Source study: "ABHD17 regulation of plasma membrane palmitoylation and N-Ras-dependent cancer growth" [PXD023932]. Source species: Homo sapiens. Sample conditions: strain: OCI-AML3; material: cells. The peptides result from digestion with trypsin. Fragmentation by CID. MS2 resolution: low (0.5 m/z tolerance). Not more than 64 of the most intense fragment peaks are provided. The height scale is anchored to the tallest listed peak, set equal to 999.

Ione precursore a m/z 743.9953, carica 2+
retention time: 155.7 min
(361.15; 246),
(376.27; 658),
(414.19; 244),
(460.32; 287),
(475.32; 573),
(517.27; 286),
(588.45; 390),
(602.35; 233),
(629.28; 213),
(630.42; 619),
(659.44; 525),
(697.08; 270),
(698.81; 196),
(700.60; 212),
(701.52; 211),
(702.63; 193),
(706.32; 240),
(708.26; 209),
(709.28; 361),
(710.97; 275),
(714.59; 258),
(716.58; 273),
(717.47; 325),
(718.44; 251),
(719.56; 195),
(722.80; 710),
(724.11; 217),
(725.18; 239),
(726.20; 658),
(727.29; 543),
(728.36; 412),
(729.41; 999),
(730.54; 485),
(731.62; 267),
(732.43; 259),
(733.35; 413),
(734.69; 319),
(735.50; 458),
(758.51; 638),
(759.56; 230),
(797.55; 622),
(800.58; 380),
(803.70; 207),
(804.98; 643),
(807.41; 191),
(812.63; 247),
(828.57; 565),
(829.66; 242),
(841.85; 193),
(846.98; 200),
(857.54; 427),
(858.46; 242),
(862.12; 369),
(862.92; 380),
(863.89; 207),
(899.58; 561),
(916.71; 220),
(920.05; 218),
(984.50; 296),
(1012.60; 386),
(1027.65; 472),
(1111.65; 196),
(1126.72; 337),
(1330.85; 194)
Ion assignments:
m/z 729.41: b(5)
m/z 376.27: y(1)
m/z 758.51: y(5)
m/z 630.42: b(4)
m/z 475.32: y(2)
m/z 828.57: b(6)
m/z 899.58: b(7)
m/z 659.44: y(4)
m/z 730.54: b(5) isotope
m/z 1027.65: y(8)
m/z 857.54: y(6)
m/z 588.45: y(3)
m/z 1012.60: b(8)
m/z 1126.72: y(9)
m/z 734.69: p-18^2+
m/z 460.32: b(2)
m/z 517.27: b(3)
m/z 361.15: b(1)
m/z 829.66: b(6) isotope
m/z 858.46: y(6) isotope
m/z 602.35: a(4)
m/z 759.56: y(5) isotope
m/z 1111.65: b(9)
Shortlist:
1) [+229.1629]-MVGLVVAIVK[+229.1629]: firm
Theoretical neutral mass: 1485.9722 Da | Precursor error: +2.6 ppm | Share of listed intensity explained: 44% | Bond coverage: 9 of 9 | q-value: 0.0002 | Organism: Homo sapiens